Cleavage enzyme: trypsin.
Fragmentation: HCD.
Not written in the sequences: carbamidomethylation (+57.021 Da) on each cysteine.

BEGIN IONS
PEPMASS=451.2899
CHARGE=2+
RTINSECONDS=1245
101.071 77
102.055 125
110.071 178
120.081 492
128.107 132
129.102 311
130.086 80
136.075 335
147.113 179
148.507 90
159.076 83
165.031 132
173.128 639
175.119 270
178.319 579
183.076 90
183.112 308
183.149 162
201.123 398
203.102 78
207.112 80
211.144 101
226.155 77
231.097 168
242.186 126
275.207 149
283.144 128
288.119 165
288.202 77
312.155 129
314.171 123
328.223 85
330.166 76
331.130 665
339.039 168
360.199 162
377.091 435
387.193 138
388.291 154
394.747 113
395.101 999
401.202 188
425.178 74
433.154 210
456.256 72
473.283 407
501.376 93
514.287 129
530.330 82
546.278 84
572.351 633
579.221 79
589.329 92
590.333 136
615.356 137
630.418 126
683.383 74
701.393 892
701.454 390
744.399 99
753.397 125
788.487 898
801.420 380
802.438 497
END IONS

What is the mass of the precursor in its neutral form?
The m/z less the proton mass (1.00728), all multiplied by 2, is 900.565 Da.

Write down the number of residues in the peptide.
Its length is 8 residues.

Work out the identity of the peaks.
147.113 y1 +K, 275.207 y2 +K, 388.291 y3 +L, 501.376 y4 +I, 630.418 y5 +E, 701.454 y6 +A, 788.487 y7 +S, 394.747 y7 2+, 201.123 b2 +IS, 401.202 b4 +AE, 514.287 b5 +I, 129.102 y1-H2O, 130.086 y1-NH3, 183.112 b2-H2O, 173.128 a2, 288.119 internal SAE, 314.171 internal AEI, 102.055 imm. E

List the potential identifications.
ISAEILKK
Confidence in the match: very high